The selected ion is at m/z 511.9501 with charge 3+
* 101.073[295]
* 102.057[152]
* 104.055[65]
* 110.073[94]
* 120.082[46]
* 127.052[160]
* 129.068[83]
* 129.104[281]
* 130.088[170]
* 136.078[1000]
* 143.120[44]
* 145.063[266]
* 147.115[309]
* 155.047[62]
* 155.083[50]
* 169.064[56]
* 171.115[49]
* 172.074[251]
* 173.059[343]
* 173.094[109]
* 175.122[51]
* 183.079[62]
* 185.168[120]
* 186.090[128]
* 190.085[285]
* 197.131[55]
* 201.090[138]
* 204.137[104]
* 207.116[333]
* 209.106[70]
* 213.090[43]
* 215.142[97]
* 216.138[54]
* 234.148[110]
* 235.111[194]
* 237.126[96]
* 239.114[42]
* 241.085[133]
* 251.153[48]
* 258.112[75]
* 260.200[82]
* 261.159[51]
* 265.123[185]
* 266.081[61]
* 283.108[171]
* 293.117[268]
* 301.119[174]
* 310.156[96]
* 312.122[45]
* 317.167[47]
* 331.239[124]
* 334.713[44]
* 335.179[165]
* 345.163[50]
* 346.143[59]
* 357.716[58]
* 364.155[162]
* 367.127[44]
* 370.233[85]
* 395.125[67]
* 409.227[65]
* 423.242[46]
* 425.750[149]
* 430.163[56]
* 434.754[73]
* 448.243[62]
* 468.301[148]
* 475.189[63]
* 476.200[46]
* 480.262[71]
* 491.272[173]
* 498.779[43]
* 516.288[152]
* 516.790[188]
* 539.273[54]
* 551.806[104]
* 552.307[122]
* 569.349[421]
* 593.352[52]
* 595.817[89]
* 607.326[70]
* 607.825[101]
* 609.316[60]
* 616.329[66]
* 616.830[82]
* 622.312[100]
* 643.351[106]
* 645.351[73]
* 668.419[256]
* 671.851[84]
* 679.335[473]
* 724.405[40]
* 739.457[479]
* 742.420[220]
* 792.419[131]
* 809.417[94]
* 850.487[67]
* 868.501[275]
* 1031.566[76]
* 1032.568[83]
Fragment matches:
mz,ion
679.335,y(7)
147.115,y(1)
101.073,Q immonium
129.104,y(1)-H2O
742.420,b(7)
491.272,y(5)
130.088,y(1)-NH3
335.179,y(3)
102.057,E immonium
792.419,y(8)
643.351,b(6)
204.137,y(2)
622.312,y(6)
237.126,b(4)^2+
104.055,M immonium
216.138,b(2)
317.167,y(3)-H2O
724.405,b(7)-H2O
Hits:
1) SKQEIGVIGMGVMGK	firm
Mods: none; Chemical formula: C65H116N18O20S2; Share of listed intensity explained: 22%; From protein: 6-phosphogluconate dehydrogenase, decarboxylating (gndA, A0A1D2LDY5); Protein's organism: Brochothrix thermosphacta; Stretches of unproven order: S1-K2, Q3-E4, I5-G6, G11-V12
Another precursor seems to contribute: DGQEAYEAVTHALK, charge 3, m/z 511.26; its peaks: b(2) 173.059, y(2) 260.200, b(3) 301.119, y(3) 331.239, b(4) 430.163, y(4) 468.301, y(5) 569.349, y(6) 668.419, y(7) 739.457, y(8) 868.501, y(9) 1031.566

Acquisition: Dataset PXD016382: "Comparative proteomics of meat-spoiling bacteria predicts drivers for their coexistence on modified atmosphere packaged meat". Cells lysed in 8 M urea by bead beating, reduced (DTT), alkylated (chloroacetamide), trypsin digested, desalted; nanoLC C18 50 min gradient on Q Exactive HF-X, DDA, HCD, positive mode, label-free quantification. Conditions of this sample: material: bacterial cells; medium: meat simulation medium; time: exponential growth phase. Peptides were produced with trypsin as the protease. Acquired on Q Exactive HF-X with HCD.